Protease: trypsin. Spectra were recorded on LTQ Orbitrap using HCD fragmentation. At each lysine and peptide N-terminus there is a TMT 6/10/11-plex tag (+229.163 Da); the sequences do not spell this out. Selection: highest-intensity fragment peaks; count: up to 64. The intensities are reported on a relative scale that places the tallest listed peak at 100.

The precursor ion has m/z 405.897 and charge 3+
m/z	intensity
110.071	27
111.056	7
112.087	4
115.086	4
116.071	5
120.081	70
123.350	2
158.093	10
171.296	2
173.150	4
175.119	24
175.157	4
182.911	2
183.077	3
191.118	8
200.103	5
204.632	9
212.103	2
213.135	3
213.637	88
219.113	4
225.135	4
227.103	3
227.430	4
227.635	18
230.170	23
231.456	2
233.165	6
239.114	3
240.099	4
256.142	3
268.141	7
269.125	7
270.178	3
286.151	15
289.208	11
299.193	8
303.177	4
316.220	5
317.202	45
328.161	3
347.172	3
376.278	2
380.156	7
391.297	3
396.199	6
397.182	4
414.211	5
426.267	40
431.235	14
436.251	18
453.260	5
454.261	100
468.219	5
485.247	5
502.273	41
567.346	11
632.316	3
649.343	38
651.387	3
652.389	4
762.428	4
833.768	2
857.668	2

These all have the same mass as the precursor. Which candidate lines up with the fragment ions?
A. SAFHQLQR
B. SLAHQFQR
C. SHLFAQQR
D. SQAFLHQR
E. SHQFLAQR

Best fit: C
Matching b and y ions: 3 for A, 3 for B, 10 for C, 3 for D and 6 for E.

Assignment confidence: near certain
Fragment assignments: Imm-H 110.07, Imm-R-NH3 112.09, Imm-F 120.08, y1-NH3 158.09, y1 175.12, int. FA-CO 191.12, int. AQ 200.10, int. FA 219.11, b2 2+ 227.64, whole tag 230.17, y2-NH3 286.15, a1 289.21, y2 303.18, b1 317.20, int. AQQ 328.16, int. FAQ 347.17, y3-NH3 414.21, a2 426.27, y3 431.24, b2-H2O 436.25, b2 454.26, y4-NH3 485.25, y4 502.27, b3 567.35, y5-NH3 632.32, y5 649.34, y6 762.43